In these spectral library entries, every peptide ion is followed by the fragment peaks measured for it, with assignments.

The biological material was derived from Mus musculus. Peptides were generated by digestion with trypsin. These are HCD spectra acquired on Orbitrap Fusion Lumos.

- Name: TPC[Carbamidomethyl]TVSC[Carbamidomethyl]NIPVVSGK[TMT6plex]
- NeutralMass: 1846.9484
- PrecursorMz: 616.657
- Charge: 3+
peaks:
133.043|93 = immonium C(cam);
136.076|117;
169.134|426 = internal PV-CO;
171.113|34 = a2;
178.198|44;
178.205|118;
197.129|317 = internal PV;
230.170|263 = tag ion;
249.160|46;
258.091|72 = internal PC[Carbamidomethyl];
266.134|54;
268.130|36;
272.176|55;
275.081|48 = internal C[Carbamidomethyl]N;
296.197|49 = internal PVV;
341.128|103 = b3-H2O;
343.144|37;
351.167|30;
359.139|96 = b3;
362.113|42 = internal SC[Carbamidomethyl]N;
369.177|31;
376.276|196 = y1;
408.264|32 = y6++;
429.250|48;
429.752|70;
430.176|37;
433.297|446 = y2;
440.196|54;
442.176|122 = b4-H2O;
458.207|71 = internal PC[Carbamidomethyl]TV;
460.187|132 = b4;
463.308|109;
502.319|34 = y3-H2O;
513.249|36;
520.330|999 = y3;
531.260|58 = a5;
541.244|176 = b5-H2O;
545.238|32 = internal PC[Carbamidomethyl]TVS;
559.255|178 = b5;
564.356|150;
601.388|38 = y4-H2O;
610.266|40;
619.398|887 = y4;
628.276|130 = b6-H2O;
646.287|118 = b6;
663.312|38;
663.425|57;
697.298|95;
715.309|75;
718.466|216 = y5;
750.455|31;
751.459|37;
760.440|39;
788.307|67 = b7-H2O;
806.317|66 = b7;
815.519|853 = y6;
819.312|34;
829.350|51;
847.508|38;
848.511|41;
902.350|78 = b8-H2O;
903.337|34 = b8-NH3;
920.360|235 = b8;
1033.443|82 = b9
How sure: high

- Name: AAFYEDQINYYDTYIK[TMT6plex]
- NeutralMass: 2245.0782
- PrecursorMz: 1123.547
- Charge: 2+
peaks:
120.081|683 = immonium F;
136.075|388 = immonium Y;
138.055|46;
175.119|47;
178.202|250;
183.149|47;
197.128|51;
227.066|56;
227.102|54;
230.170|361 = tag ion;
244.092|141 = internal DQ;
245.128|157;
250.118|57 = internal NY-CO;
261.123|44;
265.118|117 = internal TY;
278.113|65 = internal NY;
283.144|303 = internal FY-CO;
290.150|322 = b3;
293.113|220 = internal YE;
311.139|176 = internal FY;
355.125|99 = internal EDQ-H2O;
357.177|51 = internal DQI;
362.135|71 = internal YDT-H2O;
364.150|40;
373.135|87 = internal EDQ;
376.275|999 = y1;
380.145|66 = internal YDT;
391.196|50 = internal INY;
408.140|146 = internal YED;
408.192|46;
425.167|58;
425.218|72;
440.181|88 = internal FYE;
489.360|473 = y2;
511.218|65 = internal AFYE;
536.198|55 = internal YEDQ;
537.234|44;
543.209|41 = internal YYDT;
554.260|40 = a5;
555.207|80 = internal FYED;
582.255|71 = b5;
609.263|65;
635.310|58;
652.423|389 = y3;
658.360|51;
664.385|61;
683.268|43;
697.282|52 = b6;
714.311|51;
753.470|662 = y4;
850.486|75 = y5-H2O;
857.454|80;
868.497|419 = y5;
970.541|87;
1013.548|48 = y6-H2O;
1031.560|567 = y6;
1034.598|77;
1194.623|273 = y7;
1290.657|48 = y8-H2O;
1291.639|79 = y8-NH3;
1308.666|516 = y8;
1319.639|48;
1421.750|150 = y9;
1664.833|53 = y11
How sure: high

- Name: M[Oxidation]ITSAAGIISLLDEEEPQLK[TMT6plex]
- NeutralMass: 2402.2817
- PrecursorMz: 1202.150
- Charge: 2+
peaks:
136.076|27;
169.133|54;
171.076|24;
178.202|447;
197.128|56 = b2-CH4SO;
226.119|32 = internal PQ;
230.170|163 = tag ion;
233.132|206 = a2;
242.113|43;
261.127|167 = b2;
288.101|32;
298.176|56 = b3-CH4SO;
311.171|30;
339.203|31 = internal PQL;
344.163|52 = b3-H2O;
355.198|26;
362.175|144 = b3;
370.172|32;
376.276|304 = y1;
382.209|36;
400.220|29;
413.185|37;
431.196|29 = b4-H2O;
438.236|25;
483.255|30;
489.360|199 = y2;
495.293|32;
502.232|40 = b5-H2O;
517.207|29;
520.243|28 = b5;
527.285|30 = b6-CH4SO;
566.293|25;
570.293|24;
573.269|27 = b6-H2O;
584.304|46 = b7-CH4SO;
591.283|48 = b6;
617.417|40 = y3;
620.308|27 = a7;
630.293|61 = b7-H2O;
648.302|63 = b7;
714.471|999 = y4;
733.393|27 = a8;
743.375|29 = b8-H2O;
761.386|34 = b8;
825.503|85 = y5-H2O;
843.514|166 = y5;
972.557|74 = y6;
1083.592|27 = y7-H2O;
1084.587|39;
1101.599|120 = y7;
1216.624|157 = y8;
1329.711|109 = y9;
1330.712|134 = y9 isotope;
1442.798|40 = y10;
1443.795|61 = y10 isotope;
1512.808|28 = y11-NH3;
1529.828|127 = y11;
1530.830|165 = y11 isotope;
1625.904|28;
1642.905|46 = y12;
1643.914|99;
1814.019|53;
1884.046|25 = y15;
1952.420|27
How sure: high

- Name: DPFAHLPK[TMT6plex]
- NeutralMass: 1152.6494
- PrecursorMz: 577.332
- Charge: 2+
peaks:
120.081|91 = immonium F;
178.203|33;
181.108|23 = internal AH-CO;
185.092|40 = a2;
192.077|12;
196.060|15;
209.103|67 = internal AH;
213.087|49 = b2;
217.134|32 = internal PF-CO;
223.155|65 = internal HL-CO;
230.170|76 = tag ion;
245.128|37 = internal PF;
251.150|69 = internal HL;
316.166|35 = internal PFA;
319.210|12;
322.188|31 = internal AHL;
333.192|31;
342.145|47 = b3-H2O;
356.172|41 = internal FAH;
360.156|85 = b3;
362.240|13 = y4++;
376.276|156 = y1;
384.167|18;
425.230|40;
431.193|48 = b4;
453.225|47 = internal PFAH;
472.326|14;
473.329|999 = y2;
499.256|11;
519.818|17 = y7++;
523.230|11;
538.314|25;
540.257|48 = a5;
550.241|11 = b5-H2O;
566.309|24 = internal PFAHL;
568.252|66 = b5;
568.402|16 = y3-H2O;
586.413|160 = y3;
653.341|17 = a6;
681.335|23 = b6;
723.472|52 = y4;
794.509|33 = y5
How sure: high

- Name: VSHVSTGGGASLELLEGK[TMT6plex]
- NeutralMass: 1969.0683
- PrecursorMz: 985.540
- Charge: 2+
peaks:
138.066|26;
164.118|32;
174.160|130;
178.198|85;
178.204|300;
197.103|27 = internal SH-CO;
207.088|31 = internal SH-H2O;
208.071|24;
209.140|160 = internal HV-CO;
225.098|140 = internal SH;
230.170|242 = tag ion;
234.171|31;
235.083|22;
237.134|168 = internal HV;
243.134|25 = internal LE;
253.093|39;
262.166|109;
276.146|60;
288.146|199;
294.156|30;
296.172|33 = a3;
306.156|525 = b3-H2O;
315.177|28;
324.167|999 = b3;
330.166|27 = internal SLE;
334.152|29;
352.162|63;
376.276|153 = y1;
393.188|37;
395.240|94 = a4;
405.224|28 = b4-H2O;
423.235|158 = b4;
433.297|426 = y2;
492.257|60 = b5-H2O;
510.267|66 = b5;
544.329|38 = y3-H2O;
562.340|318 = y3;
575.293|30;
593.305|31 = b6-H2O;
675.424|267 = y4;
742.336|27;
774.390|54;
782.380|42 = b9;
788.508|243 = y5;
853.417|33 = b10;
889.486|49;
892.491|27 = y16++;
899.540|36 = y6-H2O;
917.551|220 = y6;
921.480|22;
940.450|27 = b11;
1030.635|126 = y7;
1099.655|29 = y8-H2O;
1117.667|206 = y8;
1182.573|37 = b13;
1188.705|76 = y9;
1245.726|82 = y10;
1302.747|125 = y11;
1359.769|301 = y12;
1460.817|204 = y13;
1511.822|35;
1529.837|76 = y14-H2O;
1547.848|561 = y14;
1646.916|127 = y15
How sure: high

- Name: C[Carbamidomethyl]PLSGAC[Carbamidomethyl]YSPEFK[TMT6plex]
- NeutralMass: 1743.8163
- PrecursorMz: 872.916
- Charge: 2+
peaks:
133.043|165 = a1;
136.076|25 = immonium Y;
139.086|57;
167.082|39;
178.198|34;
178.204|145;
183.149|121 = internal PL-CO;
201.123|24 = internal LS;
211.144|62 = internal PL;
213.069|80;
216.098|28 = internal SGA;
227.103|40 = internal PE;
230.096|92 = a2;
230.170|232 = tag ion;
233.124|24;
240.080|44 = b2-H2O;
240.134|23;
241.064|92;
258.091|113 = b2;
280.166|51 = internal PLS-H2O;
289.096|32 = internal GAC[Carbamidomethyl];
296.107|40;
298.176|58 = internal PLS;
308.143|91;
312.138|37;
325.169|35;
326.153|116;
353.164|61 = b3-H2O;
354.148|92;
371.175|598 = b3;
376.129|40 = internal SGAC[Carbamidomethyl];
376.276|261 = y1;
398.240|38;
411.133|34 = internal C[Carbamidomethyl]YS;
413.186|26;
423.170|30;
426.234|23 = internal PLSGA;
430.212|26 = a4;
440.196|53 = b4-H2O;
441.180|31;
443.262|24;
458.207|54 = b4;
480.191|50;
497.218|32 = b5-H2O;
523.344|363 = y2;
558.271|39 = a6;
568.255|28 = b6-H2O;
586.265|52 = b6;
603.293|25;
634.375|37 = y3-H2O;
652.387|75 = y3;
731.429|27 = y4-H2O;
749.439|999 = y4;
818.461|28 = y5-H2O;
836.471|446 = y5;
981.526|23 = y6-H2O;
999.534|210 = y6;
1142.536|23 = y7-NH3;
1159.565|160 = y7;
1230.602|76 = y8;
1287.623|146 = y9;
1356.643|28 = y10-H2O;
1374.655|180 = y10;
1487.739|58 = y11
How sure: high